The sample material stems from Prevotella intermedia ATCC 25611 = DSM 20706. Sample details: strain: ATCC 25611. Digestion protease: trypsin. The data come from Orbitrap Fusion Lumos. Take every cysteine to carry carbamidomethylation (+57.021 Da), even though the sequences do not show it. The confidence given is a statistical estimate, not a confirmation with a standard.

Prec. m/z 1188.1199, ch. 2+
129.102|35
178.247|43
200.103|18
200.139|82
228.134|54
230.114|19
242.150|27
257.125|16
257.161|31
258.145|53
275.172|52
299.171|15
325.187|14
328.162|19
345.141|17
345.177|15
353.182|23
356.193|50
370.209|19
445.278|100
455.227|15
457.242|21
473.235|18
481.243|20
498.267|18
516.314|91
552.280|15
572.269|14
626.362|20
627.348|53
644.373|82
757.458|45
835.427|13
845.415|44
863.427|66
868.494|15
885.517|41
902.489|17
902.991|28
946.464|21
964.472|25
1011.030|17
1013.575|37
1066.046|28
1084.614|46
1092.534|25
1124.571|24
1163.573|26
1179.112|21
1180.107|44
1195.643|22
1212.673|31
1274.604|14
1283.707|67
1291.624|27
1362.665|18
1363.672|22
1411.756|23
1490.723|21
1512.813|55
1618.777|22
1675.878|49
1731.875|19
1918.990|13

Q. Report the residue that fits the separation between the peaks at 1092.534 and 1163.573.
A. The spacing comes out at 71.039. That corresponds to alanine (A), residue mass 71.037.

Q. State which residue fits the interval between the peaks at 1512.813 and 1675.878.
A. The gap is 163.065, which matches tyrosine (Y), residue mass 163.063.

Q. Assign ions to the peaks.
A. 275.172 is y2, 445.278 is y4, 516.314 is y5, 644.373 is y6, 757.458 is y7, 885.517 is y8, 1013.575 is y9, 1084.614 is y10, 1212.673 is y11, 1283.707 is y12, 1411.756 is y13, 1512.813 is y14, 1675.878 is y15, 902.489 is y16^2, 1918.990 is y17, 228.134 is b2, 356.193 is b3, 457.242 is b4, 572.269 is b5, 863.427 is b7, 964.472 is b8, 1092.534 is b9, 1163.573 is b10, 1291.624 is b11, 1362.665 is b12, 1490.723 is b13, 1618.777 is b14, 1731.875 is b15, 129.102 is y1-H2O, 257.161 is y2-H2O, 258.145 is y2-NH3, 627.348 is y6-NH3, 868.494 is y8-NH3, 1195.643 is y11-NH3, 1066.046 is y19-NH3^2, 845.415 is b7-H2O, 946.464 is b8-H2O, 1274.604 is b11-NH3, 200.139 is a2, 835.427 is a7, 1179.112 is parent-H2O^2, 200.103 is QA internal, 230.114 is QT internal, 242.150 is IQ internal, 257.125 is QQ internal, 299.171 is GIQ internal, 328.162 is QAQ internal, 345.141 is QTN(deam) internal, 345.177 is TN(deam)K internal, 370.209 is QQI internal, 473.235 is QTN(deam)K internal, 498.267 is QQIQ internal, 902.991 is y16^2 M+1, 1363.672 is b12 M+1

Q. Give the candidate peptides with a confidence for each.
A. NIQTN(deam)KYTQAQAQQIQAGIQK (99%)

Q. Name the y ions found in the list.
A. y2, y4, y5, y6, y7, y8, y9, y10, y11, y12, y13, y14, y15, y16 and y17.

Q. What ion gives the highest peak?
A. Identity of m/z 445.278: y4 - the last 4 residues (GIQK), charge 1+.